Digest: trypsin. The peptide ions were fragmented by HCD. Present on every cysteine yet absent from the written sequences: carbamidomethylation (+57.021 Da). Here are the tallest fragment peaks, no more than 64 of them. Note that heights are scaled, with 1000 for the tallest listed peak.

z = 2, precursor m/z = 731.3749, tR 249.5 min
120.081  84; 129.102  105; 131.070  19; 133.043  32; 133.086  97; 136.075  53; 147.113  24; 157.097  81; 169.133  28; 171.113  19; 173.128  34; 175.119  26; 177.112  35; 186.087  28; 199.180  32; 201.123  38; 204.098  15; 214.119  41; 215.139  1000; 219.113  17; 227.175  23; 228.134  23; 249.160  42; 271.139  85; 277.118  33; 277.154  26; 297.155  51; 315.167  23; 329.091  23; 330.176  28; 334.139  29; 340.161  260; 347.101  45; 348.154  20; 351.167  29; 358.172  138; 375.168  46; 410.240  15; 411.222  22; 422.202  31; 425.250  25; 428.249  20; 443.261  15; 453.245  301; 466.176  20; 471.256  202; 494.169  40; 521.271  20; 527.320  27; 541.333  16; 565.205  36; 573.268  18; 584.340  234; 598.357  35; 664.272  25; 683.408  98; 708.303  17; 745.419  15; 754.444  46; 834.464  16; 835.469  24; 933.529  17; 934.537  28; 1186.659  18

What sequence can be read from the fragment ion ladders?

Precursor neutral mass is 1460.735 Da (m/z 731.3749, charge state 2+).

We read the y series from the C-terminus, starting from water plus a proton (19.018):
y2 215.139: +196.121 = a gap that fits P + V (order open)
y3 375.168: +160.029 = C(+57.02)
y ion 708.303: +333.135 = a gap that fits F + W (order open)
Delta (MH+ - last y): 753.44 = a stretch that the mass alone does not identify

The b ions, taken from the N-terminus, build up from a proton (1.007):
b ion 157.097: +156.090 = a gap that fits R, or G + V (order open)
b ion 214.119: +57.022 = G
b ion 271.139: +57.020 = G
b ion 358.172: +87.033 = S
b ion 471.256: +113.084 = L/I
b ion 584.340: +113.084 = L/I
b ion 683.408: +99.068 = V
b ion 754.444: +71.036 = A

From these steps alone: [gap 156.090]GGSLLVA[gap 333.135]C[gap 196.121]. L stands for leucine or isoleucine, which have the same mass.

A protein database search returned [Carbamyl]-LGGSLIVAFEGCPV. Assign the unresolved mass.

[Carbamyl]-L weighs 156.090, for the gap of 156.090.
FEG weighs 333.132, for the gap of 333.135.
PV weighs 196.121, for the gap of 196.121.
Total: 1460.733 Da calculated, 1460.735 Da from the precursor.

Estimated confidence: strong, 90%
Annotated peaks:
  120.08 imm(F)
  129.10 a1
  133.04 imm(C(cam))
  157.10 b1
  171.11 internal-VA
  173.13 internal-SL-CO
  199.18 internal-LI-CO
  201.12 internal-SL
  214.12 b2
  215.14 y2
  219.11 internal-AF
  227.18 internal-LI
  271.14 b3
  277.12 internal-FE
  315.17 internal-GGSL
  329.09 internal-EGC-H2O
  330.18 a4
  334.14 internal-FEG
  340.16 b4-H2O
  347.10 internal-EGC
  348.15 internal-AFE
  358.17 b4
  375.17 y3
  443.26 a5
  453.25 b5-H2O
  471.26 b5
  494.17 internal-FEGC
  584.34 b6
  683.41 b7
  708.30 y6
  754.44 b8